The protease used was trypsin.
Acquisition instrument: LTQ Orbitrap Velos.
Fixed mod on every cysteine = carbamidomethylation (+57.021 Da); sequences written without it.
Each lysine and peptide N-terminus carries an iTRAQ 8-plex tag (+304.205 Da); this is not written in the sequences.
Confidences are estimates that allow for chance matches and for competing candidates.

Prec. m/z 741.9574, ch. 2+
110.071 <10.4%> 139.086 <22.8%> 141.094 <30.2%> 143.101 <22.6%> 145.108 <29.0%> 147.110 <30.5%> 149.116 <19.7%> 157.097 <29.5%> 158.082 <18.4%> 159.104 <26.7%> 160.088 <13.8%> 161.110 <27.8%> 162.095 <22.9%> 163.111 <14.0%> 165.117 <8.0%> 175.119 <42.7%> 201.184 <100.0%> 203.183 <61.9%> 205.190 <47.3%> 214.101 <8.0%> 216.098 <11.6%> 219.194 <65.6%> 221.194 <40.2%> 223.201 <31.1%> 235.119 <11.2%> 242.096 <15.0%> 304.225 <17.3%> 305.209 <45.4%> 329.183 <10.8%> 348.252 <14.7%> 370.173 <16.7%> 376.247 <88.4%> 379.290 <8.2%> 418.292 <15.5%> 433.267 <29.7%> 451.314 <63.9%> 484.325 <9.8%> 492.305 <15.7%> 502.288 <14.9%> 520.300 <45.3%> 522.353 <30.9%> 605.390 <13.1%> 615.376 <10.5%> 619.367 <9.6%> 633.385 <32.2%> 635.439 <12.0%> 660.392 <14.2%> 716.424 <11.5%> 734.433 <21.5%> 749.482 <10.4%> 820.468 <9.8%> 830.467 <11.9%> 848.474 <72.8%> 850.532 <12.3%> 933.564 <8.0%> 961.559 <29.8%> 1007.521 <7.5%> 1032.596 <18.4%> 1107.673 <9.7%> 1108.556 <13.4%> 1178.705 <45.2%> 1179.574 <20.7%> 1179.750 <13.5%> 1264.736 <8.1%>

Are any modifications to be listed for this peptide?
No, nothing to report.

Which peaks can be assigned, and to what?
451.314: y1+ +K, 522.353: y2+ +A, 635.439: y3+ +L, 749.482: y4+ +N, 850.532: y5+ +T, 1107.673: y8+ +GSL, 376.247: b1+ +A, 433.267: b2+ +G, 520.300: b3+ +S, 633.385: b4+ +L, 734.433: b5+ +T, 848.474: b6+ +N, 961.559: b7+ +L, 1032.596: b8+ +A, 502.288: b3-H2O+, 615.376: b4-H2O+, 716.424: b5-H2O+, 830.467: b6-H2O+, 348.252: a1+, 492.305: a3+, 605.390: a4+, 933.564: a7+, 329.183: internal LTN, 305.209: cleaved tag

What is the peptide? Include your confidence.
AGSLTNLAK
P(correct): 99%